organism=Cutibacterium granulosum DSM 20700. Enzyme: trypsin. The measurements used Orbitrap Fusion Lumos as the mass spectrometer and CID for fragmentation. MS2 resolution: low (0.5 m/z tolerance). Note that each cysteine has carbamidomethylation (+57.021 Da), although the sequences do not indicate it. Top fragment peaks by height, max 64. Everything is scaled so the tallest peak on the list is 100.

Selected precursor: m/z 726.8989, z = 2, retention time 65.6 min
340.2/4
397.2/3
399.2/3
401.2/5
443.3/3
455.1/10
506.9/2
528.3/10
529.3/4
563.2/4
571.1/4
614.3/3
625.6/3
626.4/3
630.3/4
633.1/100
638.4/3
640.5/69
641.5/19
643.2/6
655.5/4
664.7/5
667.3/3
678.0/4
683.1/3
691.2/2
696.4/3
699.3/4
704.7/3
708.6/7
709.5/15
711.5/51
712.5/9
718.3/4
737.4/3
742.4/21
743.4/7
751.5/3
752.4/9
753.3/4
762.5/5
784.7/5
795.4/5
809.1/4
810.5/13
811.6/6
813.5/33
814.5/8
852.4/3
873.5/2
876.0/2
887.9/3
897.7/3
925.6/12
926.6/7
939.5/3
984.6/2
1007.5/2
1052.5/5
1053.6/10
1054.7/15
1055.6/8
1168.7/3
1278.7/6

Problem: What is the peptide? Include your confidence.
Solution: GMPLEDVAPAALLR
Probability correct: 0.99
Other possibilities: none

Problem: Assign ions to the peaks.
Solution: b4 399.2 | y3 401.2 | b5 528.3 | b5 iso1 529.3 | y12++ 633.1 | y6 640.5 | y6 iso1 641.5 | b6 643.2 | y7 711.5 | y7 iso1 712.5 | b7 742.4 | b7 iso1 743.4 | b8-H2O 795.4 | y8 810.5 | y8 iso1 811.6 | b8 813.5 | b8 iso1 814.5 | y9 925.6 | y9 iso1 926.6 | b11 1052.5 | y10 1054.7 | y10 iso1 1055.6 | b13 1278.7

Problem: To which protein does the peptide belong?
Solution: Small ribosomal subunit protein uS5 (rpsE, U1ETP5), residues 179 to 192.

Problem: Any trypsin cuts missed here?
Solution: Zero.

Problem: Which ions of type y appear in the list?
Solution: y3, y6, y7, y8, y9, y10 and y12.